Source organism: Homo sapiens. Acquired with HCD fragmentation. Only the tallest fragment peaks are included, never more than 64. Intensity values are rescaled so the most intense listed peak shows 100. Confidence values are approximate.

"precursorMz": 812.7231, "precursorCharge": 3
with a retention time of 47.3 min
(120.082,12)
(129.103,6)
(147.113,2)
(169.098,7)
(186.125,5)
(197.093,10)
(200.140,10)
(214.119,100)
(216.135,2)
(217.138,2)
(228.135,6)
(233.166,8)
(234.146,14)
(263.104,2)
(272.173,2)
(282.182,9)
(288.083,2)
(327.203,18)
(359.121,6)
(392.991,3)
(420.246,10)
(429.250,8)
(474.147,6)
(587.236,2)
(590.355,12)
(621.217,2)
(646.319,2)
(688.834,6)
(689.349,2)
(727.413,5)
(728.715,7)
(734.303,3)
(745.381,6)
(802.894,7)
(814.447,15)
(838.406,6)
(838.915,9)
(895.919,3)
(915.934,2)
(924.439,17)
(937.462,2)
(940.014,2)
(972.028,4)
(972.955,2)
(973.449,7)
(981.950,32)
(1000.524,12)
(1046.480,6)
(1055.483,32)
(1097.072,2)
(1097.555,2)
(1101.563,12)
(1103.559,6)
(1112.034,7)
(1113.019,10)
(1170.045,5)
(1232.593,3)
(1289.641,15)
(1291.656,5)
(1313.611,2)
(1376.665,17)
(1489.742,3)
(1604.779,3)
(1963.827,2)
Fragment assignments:
147.113 → y1
234.146 → y2
420.246 → y4
590.355 → y6
727.413 → y7
814.447 → y8
1000.524 → y9
1101.563 → y10
1232.593 → y11
1289.641 → y12
1376.665 → y13
688.834 → y13++
1489.742 → y14
745.381 → y14++
1604.779 → y15
802.894 → y15++
838.406 → y16++
895.919 → y17++
924.439 → y18++
981.950 → y19++
1055.483 → y20++
1112.034 → y21++
214.119 → b2
327.203 → b3
646.319 → b6
129.103 → y1-H2O
216.135 → y2-H2O
915.934 → y18-NH3++
972.955 → y19-H2O++
973.449 → y19-NH3++
1046.480 → y20-H2O++
197.093 → b2-NH3
186.125 → a2
200.140 → internal NI-CO
228.135 → internal NI
263.104 → internal FN(+0.98)
288.083 → internal N(+0.98)GD
359.121 → internal N(+0.98)GDA
120.082 → Imm-F
First choice: VNIFN(+0.98)GDADLSGMTWSHGLSVSK 0.99
Formula: C106H162N28O36S
Calculated monoisotopic mass: 2435.1427 Da
Precursor mass error: +1.9 ppm
From protein: Serpin B4 (SERPINB4, P48594)
Location: 305-327
Protein's organism: Homo sapiens
Measured neutral mass: 2435.147 Da
Order not fixed by the main ion series: V1-N2, G18-L19, S20-V21